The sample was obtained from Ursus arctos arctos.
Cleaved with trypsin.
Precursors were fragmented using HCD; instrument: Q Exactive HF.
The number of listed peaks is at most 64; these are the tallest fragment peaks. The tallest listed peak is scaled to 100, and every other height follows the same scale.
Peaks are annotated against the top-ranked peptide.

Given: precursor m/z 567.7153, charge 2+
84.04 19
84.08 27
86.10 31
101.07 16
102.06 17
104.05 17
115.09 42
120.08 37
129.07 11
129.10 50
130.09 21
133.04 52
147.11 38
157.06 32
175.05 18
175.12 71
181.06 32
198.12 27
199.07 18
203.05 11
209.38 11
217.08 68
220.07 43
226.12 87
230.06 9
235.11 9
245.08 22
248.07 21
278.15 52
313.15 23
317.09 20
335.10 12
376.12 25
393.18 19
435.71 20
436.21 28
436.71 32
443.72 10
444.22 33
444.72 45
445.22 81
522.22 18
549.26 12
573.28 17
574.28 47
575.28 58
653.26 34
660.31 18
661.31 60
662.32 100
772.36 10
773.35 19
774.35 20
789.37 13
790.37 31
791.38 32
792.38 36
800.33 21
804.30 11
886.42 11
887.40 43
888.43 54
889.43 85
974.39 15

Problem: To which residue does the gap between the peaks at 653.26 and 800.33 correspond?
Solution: That is a gap of 147.07, so it matches phenylalanine (F) (residue mass 147.07).

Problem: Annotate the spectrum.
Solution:
84.04: imm E-H2O
84.08: imm K-NH3
102.06: imm E
104.05: imm M
120.08: imm F
129.10: y1-H2O
130.09: y1-NH3
133.04: a1
147.11: y1
220.07: a2
230.06: b2-H2O
248.07: b2
278.15: y2
317.09: b3-H2O
335.10: b3
376.12: MEN[Deamidated] internal
393.18: y3
522.22: y4
653.26: y5
800.33: y6
974.39: y8

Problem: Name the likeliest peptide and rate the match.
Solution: C[Carbamidomethyl]SSFMEN[Deamidated]MK
How sure: very strong, 99%

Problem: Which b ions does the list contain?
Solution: b2 and b3.

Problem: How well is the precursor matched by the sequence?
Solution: Using the theoretical m/z of 567.7169, one obtains an error of -2.7 ppm.